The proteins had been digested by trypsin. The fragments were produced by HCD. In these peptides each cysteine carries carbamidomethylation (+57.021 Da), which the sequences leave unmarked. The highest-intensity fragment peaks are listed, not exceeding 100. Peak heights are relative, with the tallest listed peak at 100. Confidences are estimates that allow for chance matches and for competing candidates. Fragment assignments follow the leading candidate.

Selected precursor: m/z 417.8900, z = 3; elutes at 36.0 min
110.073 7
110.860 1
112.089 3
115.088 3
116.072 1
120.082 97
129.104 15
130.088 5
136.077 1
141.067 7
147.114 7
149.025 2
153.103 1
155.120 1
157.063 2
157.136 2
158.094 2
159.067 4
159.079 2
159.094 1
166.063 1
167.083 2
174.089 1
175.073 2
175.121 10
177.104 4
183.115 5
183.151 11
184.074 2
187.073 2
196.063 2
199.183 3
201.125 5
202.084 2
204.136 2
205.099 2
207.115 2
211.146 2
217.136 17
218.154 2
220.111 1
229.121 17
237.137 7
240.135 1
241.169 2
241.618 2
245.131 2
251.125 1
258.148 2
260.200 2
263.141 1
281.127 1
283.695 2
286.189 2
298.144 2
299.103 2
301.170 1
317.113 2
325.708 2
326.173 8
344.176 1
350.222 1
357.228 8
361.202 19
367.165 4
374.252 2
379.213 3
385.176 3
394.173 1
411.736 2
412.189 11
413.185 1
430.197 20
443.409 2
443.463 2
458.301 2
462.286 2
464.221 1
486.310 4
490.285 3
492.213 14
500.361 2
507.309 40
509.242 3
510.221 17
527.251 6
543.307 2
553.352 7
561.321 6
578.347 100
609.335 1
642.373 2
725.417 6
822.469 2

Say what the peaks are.
mz,ion
175.121,y1+ +R
379.213,y3+ +GF
507.309,y4+ +K
578.347,y5+ +A
725.417,y6+ +F
822.469,y7+ +P
411.736,y7++
229.121,b2+ +ID
430.197,b4+ +SN
527.251,b5+ +P
158.094,y1-NH3+
361.202,y3-H2O+
490.285,y4-NH3+
561.321,y5-NH3+
298.144,b3-H2O+
412.189,b4-H2O+
509.242,b5-H2O+
510.221,b5-NH3+
201.125,a2+
174.089,internal-SN-CO
177.104,internal-GF-CO
184.074,internal-SN-H2O
202.084,internal-SN
205.099,internal-GF
217.136,internal-PF-CO
245.131,internal-PF
299.103,internal-DSN-H2O
317.113,internal-DSN
112.089,immonium R-NH3
120.082,immonium F

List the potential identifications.
IDSNPFAKGFR
Reliability: 99%

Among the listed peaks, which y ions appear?
y1, y3, y4, y5, y6 and y7.

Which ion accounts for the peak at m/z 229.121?
m/z 229.121: b2+, the first 2 residues (ID), charge 1+.

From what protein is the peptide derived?
T-box transcription factor TBX20 (TBX20, Q9UMR3), residues 277 to 287.

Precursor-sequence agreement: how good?
Calculation gives m/z 417.8875, hence an error of +5.9 ppm.